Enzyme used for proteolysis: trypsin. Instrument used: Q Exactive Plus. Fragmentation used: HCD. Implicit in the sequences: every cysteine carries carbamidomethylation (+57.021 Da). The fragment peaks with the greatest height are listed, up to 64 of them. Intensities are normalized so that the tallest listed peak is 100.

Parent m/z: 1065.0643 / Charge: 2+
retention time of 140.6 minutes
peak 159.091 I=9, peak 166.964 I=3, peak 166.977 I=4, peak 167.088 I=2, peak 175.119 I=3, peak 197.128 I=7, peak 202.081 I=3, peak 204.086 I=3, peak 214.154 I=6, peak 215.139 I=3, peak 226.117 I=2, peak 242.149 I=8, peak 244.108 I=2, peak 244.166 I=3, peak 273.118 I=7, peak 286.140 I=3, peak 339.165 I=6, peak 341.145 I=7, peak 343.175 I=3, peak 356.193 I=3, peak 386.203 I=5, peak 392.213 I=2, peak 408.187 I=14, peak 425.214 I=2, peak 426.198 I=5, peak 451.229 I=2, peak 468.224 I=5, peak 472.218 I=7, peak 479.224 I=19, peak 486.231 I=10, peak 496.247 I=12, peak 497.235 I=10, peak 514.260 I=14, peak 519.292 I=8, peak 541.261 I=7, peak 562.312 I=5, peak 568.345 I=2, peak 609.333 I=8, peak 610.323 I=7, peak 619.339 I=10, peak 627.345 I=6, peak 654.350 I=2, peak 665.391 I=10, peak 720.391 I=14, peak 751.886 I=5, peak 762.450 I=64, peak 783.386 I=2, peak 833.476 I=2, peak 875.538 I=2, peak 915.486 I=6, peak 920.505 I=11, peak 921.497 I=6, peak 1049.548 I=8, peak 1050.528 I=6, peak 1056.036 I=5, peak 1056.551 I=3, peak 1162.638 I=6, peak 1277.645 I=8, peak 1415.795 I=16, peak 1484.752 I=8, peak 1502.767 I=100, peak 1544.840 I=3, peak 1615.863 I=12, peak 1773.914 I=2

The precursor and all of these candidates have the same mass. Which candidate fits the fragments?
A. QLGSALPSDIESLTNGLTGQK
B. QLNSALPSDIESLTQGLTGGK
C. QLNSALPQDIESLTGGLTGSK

Answer: C
Matched b and y ions stand at 2 for A, 8 for B and 17 for C.

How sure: 0.90
Marked peaks:
  197.128 LT-H2O internal
  202.081 NS internal
  214.154 a2
  215.139 LT internal
  226.117 PQ internal
  242.149 b2
  273.118 NSA internal
  339.165 b3-NH3
  341.145 PQD internal
  356.193 b3
  386.203 LNSA internal
  392.213 y4
  425.214 b4-H2O
  426.198 b4-NH3
  496.247 b5-H2O
  497.235 b5-NH3
  514.260 b5
  562.312 y6
  609.333 b6-H2O
  610.323 b6-NH3
  619.339 y7
  627.345 b6
  720.391 y8
  751.886 y15++
  833.476 y9
  920.505 y10
  1049.548 y11
  1056.036 precursor-H2O++
  1056.551 precursor-NH3++
  1162.638 y12
  1277.645 y13
  1484.752 y15-H2O
  1502.767 y15
  1615.863 y16
  1773.914 y18